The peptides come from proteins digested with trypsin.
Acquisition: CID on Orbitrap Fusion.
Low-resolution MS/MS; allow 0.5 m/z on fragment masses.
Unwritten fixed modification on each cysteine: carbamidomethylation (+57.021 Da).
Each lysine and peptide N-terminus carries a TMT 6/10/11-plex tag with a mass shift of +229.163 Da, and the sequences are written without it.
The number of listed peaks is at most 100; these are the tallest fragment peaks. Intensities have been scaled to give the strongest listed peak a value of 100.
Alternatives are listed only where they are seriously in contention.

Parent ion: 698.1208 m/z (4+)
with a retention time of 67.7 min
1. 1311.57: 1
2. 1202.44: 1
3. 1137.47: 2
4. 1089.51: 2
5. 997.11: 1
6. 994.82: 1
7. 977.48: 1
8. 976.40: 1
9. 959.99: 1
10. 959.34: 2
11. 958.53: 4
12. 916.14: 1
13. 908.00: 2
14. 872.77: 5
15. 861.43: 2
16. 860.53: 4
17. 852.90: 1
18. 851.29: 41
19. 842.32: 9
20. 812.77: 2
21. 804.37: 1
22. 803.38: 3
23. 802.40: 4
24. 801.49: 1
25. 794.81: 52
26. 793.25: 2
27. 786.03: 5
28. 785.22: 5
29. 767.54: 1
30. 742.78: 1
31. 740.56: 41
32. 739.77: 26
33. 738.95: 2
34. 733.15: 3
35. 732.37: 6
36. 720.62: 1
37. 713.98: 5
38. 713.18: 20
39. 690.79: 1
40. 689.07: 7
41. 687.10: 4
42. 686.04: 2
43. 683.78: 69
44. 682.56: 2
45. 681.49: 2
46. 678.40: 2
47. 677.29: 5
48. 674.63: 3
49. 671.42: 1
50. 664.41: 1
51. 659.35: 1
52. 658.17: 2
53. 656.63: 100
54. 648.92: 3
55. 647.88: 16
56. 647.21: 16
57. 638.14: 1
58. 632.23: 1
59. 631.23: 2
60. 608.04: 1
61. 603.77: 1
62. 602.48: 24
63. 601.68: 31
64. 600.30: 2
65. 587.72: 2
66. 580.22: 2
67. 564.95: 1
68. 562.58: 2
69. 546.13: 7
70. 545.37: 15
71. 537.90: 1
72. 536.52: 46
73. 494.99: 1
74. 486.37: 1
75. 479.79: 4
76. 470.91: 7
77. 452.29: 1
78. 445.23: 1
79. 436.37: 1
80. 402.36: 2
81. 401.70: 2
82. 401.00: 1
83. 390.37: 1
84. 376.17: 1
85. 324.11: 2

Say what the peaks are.
631.23: y5
732.37: y6 +T
860.53: y7 +Q
656.63: y11(2+)
713.18: y12(2+) +L
794.81: y13(2+) +Y
851.29: y14(2+) +L
802.40: b5
1089.51: b8 +SSL
545.37: b8(2+)
739.77: b11(2+) +LYL
647.21: y11-H2O(2+)
958.53: b7-H2O
861.43: y7 13C
959.34: b7-H2O 13C

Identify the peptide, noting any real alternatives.
CLDAISSLLYLPPEQQTDDLLR (prob. 0.99)

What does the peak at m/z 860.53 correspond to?
At m/z 860.53 the ion is y7, which denotes the last 7 residues (QTDDLLR), charge 1+.

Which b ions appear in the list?
b5, b8 and b11.